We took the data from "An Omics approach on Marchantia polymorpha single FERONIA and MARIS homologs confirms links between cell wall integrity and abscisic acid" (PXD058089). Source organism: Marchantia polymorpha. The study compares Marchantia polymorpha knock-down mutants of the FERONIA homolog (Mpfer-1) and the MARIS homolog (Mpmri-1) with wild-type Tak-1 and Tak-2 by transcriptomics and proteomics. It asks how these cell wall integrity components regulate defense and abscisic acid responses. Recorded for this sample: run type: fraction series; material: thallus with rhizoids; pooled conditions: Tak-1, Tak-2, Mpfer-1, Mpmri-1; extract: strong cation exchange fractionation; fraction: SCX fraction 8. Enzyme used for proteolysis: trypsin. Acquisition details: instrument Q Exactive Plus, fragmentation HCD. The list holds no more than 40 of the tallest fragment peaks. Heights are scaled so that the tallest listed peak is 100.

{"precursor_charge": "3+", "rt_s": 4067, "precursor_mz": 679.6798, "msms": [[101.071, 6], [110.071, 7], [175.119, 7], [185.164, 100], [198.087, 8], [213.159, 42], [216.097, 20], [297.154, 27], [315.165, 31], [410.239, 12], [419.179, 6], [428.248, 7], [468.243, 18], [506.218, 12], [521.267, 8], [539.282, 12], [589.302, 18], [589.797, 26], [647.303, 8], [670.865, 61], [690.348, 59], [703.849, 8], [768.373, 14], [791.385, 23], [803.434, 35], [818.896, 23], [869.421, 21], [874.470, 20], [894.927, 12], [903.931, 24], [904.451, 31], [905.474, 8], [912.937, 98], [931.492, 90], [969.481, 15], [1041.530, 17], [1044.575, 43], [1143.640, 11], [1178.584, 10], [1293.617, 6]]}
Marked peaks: 110.071: Imm-H; 185.164: a2; 213.159: b2; 419.179: internal STTE; 506.218: y4; 521.267: y9^2; 589.797: y10^2; 647.303: y11^2; 703.849: y12^2; 768.373: y13^2; 791.385: y7; 818.896: y14^2; 869.421: y15^2; 903.931: y16-18^2; 912.937: y16^2; 969.481: y17^2; 1041.530: y9; 1178.584: y10; 1293.617: y11
Interpretation: VLSTTEIDHHLTAISERD 99%
Mods: none | Elemental formula: C86H141N25O32 | Monoisotopic mass: 2036.0174 Da | Share of listed intensity explained: 47% | Bond coverage: 11 of 17 | Species: Marchantia polymorpha